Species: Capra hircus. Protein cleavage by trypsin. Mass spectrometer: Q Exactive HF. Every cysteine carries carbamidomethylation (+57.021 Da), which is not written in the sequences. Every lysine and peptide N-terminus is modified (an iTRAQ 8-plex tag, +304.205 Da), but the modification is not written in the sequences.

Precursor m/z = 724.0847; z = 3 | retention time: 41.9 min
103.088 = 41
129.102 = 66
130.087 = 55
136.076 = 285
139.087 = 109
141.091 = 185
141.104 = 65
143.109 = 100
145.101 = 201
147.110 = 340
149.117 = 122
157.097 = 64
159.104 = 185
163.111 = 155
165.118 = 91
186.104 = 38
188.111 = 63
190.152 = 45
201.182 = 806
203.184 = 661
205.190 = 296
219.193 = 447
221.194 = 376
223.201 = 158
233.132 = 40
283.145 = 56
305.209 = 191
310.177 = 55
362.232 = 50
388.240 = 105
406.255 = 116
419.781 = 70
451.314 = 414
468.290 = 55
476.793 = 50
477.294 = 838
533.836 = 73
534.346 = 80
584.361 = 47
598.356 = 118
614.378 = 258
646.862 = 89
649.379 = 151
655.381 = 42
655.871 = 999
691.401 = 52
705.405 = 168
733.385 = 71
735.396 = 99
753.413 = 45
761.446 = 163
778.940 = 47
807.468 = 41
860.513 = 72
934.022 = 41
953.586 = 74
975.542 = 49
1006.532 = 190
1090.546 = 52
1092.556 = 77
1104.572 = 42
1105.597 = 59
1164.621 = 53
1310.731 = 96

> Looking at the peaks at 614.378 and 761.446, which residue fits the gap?
The match is phenylalanine (F): gap 147.068, residue mass 147.068.

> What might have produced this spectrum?
TKDIEDVFYK (very high)

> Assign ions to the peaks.
Imm-Y = 136.08, whole tag = 305.21, b1 = 406.26, b2^2 = 419.78, y1 = 451.31, b3-H2O^2 = 468.29, b3^2 = 477.29, b4^2 = 533.84, b5^2 = 598.36, y2 = 614.38, b6-H2O^2 = 646.86, b6^2 = 655.87, b7^2 = 705.41, y3 = 761.45, b8^2 = 778.94, y4 = 860.51, b3 = 953.59, y5 = 975.54, y6 = 1104.57, b6 = 1310.73

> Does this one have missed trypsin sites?
Cleavage did not occur after K2; the total is 1.

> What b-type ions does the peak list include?
b1, b2, b3, b4, b5, b6, b7 and b8.

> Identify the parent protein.
Serine/arginine-rich splicing factor 1 (SRSF1, A0A452E5C9), residues 29 to 38 (shared; other genes: 1).